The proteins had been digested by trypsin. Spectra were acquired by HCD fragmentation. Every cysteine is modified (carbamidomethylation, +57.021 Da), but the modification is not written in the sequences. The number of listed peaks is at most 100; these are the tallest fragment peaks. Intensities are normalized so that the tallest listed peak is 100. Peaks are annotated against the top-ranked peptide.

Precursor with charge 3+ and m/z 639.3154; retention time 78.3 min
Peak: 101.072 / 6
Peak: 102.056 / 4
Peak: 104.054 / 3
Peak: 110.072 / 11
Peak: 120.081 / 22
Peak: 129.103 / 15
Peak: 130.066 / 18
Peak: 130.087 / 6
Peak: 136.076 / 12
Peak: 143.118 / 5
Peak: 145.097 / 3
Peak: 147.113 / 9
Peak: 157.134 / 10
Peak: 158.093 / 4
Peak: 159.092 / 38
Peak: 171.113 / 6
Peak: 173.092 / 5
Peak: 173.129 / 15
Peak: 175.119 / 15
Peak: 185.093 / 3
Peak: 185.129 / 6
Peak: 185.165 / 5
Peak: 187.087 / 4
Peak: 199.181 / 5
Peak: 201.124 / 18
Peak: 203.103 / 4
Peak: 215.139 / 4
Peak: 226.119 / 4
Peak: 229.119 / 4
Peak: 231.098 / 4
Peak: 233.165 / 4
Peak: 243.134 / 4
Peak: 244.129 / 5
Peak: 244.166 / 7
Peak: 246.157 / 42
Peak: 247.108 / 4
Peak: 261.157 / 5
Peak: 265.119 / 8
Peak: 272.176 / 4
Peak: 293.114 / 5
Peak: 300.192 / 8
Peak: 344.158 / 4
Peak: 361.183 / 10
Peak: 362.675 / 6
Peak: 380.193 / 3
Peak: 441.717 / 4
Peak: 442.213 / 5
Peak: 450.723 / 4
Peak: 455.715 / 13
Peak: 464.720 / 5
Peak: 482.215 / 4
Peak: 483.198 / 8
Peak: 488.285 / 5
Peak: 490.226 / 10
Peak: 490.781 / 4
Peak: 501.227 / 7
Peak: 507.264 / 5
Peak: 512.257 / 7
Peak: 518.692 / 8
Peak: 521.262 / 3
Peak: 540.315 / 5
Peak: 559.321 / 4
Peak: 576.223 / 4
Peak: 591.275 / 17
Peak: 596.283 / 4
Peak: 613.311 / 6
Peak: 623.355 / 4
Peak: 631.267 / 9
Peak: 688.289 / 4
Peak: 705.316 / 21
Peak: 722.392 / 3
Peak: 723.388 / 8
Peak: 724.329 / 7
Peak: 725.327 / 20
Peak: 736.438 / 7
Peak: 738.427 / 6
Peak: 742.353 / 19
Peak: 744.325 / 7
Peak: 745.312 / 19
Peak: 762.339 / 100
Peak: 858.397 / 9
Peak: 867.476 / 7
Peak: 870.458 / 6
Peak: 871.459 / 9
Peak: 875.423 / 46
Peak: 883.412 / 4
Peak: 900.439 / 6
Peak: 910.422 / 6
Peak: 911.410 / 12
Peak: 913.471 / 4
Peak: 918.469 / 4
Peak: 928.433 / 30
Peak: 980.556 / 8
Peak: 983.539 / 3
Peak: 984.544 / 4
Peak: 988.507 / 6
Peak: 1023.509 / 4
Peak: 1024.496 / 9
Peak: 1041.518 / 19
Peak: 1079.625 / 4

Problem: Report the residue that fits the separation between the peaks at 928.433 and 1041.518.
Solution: Between the peaks lies a gap of 113.085, matching leucine or isoleucine (L/I), for which the residue mass is 113.084.

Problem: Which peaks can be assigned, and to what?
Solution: 175.119 (y1 +R) | 246.157 (y2 +A) | 361.183 (y3 +D) | 490.226 (y4 +E) | 591.275 (y5 +T) | 705.316 (y6 +N) | 762.339 (y7 +G) | 875.423 (y8 +L) | 988.507 (y9 +L) | 613.311 (b5) | 742.353 (b6 +E) | 928.433 (b7 +W) | 464.720 (b7^2+) | 1041.518 (b8 +L) | 521.262 (b8^2+) | 158.093 (y1-17) | 344.158 (y3-17) | 688.289 (y6-17) | 744.325 (y7-18) | 745.312 (y7-17) | 858.397 (y8-17) | 482.215 (b4-18) | 483.198 (b4-17) | 596.283 (b5-17) | 725.327 (b6-17) | 362.675 (b6-18^2+) | 910.422 (b7-18) | 911.410 (b7-17) | 455.715 (b7-18^2+) | 1023.509 (b8-18) | 1024.496 (b8-17) | 512.257 (b8-18^2+) | 101.072 (a1) | 900.439 (a7) | 143.118 (internal LG-28) | 171.113 (internal LG) | 203.103 (internal TE-28) | 215.139 (internal LE-28) | 231.098 (internal TE) | 243.134 (internal LE) | 380.193 (internal HLE) | 102.056 (E immonium) | 110.072 (H immonium) | 136.076 (Y immonium) | 159.092 (W immonium)

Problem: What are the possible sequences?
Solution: QYAHLEWLLGNTEDAR
Confidence: 99%

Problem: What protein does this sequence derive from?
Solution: Nuclear exosome regulator NRDE2 (NRDE2, Q9H7Z3), residues 785 to 800.